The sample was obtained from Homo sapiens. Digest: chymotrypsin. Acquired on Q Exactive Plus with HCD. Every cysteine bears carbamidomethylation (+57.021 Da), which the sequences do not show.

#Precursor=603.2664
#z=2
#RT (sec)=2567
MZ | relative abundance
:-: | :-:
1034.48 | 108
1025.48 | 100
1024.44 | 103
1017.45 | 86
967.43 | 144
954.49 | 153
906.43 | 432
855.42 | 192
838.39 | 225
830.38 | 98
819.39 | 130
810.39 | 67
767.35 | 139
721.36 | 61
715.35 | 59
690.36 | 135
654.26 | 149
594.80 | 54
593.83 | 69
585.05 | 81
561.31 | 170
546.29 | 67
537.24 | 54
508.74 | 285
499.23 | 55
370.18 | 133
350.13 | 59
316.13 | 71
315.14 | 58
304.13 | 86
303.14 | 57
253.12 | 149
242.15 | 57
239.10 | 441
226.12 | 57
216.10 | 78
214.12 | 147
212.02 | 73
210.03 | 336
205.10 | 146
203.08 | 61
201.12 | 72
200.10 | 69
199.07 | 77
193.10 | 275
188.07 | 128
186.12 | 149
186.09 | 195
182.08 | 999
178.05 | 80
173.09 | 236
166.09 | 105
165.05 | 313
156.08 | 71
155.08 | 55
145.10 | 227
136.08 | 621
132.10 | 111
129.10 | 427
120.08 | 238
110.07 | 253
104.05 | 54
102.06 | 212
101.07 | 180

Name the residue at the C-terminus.
That is tyrosine (Y).

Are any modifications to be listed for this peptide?
No, none to report.

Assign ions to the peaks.
y1	182.08
y2	239.10
b2	242.15
b5	654.26
b6	767.35
b7	838.39
b8	967.43
b9	1024.44
y3-H2O	350.13
a7	810.39
imm Q	101.07
imm E	102.06
imm H	110.07
imm Y	136.08

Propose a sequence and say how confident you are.
LQDHCLAEGY (99%)

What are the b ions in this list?
b2, b5, b6, b7, b8 and b9.

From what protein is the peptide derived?
NF-kappa-B-repressing factor (NKRF, O15226), residues 382 to 391.

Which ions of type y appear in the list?
y1 and y2.